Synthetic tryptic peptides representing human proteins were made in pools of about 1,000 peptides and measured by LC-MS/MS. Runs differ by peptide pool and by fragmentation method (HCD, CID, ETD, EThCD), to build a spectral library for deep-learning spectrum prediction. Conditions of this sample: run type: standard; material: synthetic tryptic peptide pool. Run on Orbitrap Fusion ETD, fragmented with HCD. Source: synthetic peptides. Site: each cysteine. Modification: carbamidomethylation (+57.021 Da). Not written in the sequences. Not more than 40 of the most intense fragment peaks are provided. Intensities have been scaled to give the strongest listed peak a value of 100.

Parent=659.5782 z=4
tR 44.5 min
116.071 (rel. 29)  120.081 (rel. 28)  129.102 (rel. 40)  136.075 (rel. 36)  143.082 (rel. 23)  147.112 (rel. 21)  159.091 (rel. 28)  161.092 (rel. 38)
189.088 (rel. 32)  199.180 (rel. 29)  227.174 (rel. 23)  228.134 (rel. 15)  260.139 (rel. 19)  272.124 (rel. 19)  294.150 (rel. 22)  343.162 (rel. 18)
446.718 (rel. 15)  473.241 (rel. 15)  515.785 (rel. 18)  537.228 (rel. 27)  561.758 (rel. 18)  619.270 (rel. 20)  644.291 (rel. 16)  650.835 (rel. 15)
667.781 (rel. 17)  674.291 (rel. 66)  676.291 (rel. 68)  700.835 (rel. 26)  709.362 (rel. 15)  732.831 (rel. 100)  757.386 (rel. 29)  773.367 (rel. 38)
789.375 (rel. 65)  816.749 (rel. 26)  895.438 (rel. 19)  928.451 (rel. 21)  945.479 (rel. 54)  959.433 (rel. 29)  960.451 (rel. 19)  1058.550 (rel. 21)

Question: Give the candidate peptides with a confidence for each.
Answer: STTWKLNNLLLNDYWVHNEM(ox)K - very strong

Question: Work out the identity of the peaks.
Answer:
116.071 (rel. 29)[?]  120.081 (rel. 28)[?]  129.102 (rel. 40)[y1-H2O]  136.075 (rel. 36)[immonium Y]  143.082 (rel. 23)[?]  147.112 (rel. 21)[y1]  159.091 (rel. 28)[immonium W]  161.092 (rel. 38)[a2]
189.088 (rel. 32)[b2]  199.180 (rel. 29)[internal LL-CO]  227.174 (rel. 23)[internal LL]  228.134 (rel. 15)[internal LN]  260.139 (rel. 19)[?]  272.124 (rel. 19)[b3-H2O]  294.150 (rel. 22)[y2]  343.162 (rel. 18)[internal LND]
446.718 (rel. 15)[?]  473.241 (rel. 15)[b8 2+]  515.785 (rel. 18)[?]  537.228 (rel. 27)[y4]  561.758 (rel. 18)[y8 2+]  619.270 (rel. 20)[y9 2+]  644.291 (rel. 16)[y10-CH4SO 2+]  650.835 (rel. 15)[?]
667.781 (rel. 17)[y10-NH3 2+]  674.291 (rel. 66)[y5]  676.291 (rel. 68)[y10 2+]  700.835 (rel. 26)[y11-CH4SO 2+]  709.362 (rel. 15)[y6-CH4SO]  732.831 (rel. 100)[y11 2+]  757.386 (rel. 29)[b13 2+]  773.367 (rel. 38)[y6]
789.375 (rel. 65)[y12 2+]  816.749 (rel. 26)[?]  895.438 (rel. 19)[y7-CH4SO]  928.451 (rel. 21)[b8-NH3]  945.479 (rel. 54)[b8]  959.433 (rel. 29)[y7]  960.451 (rel. 19)[y7 isotope]  1058.550 (rel. 21)[b9]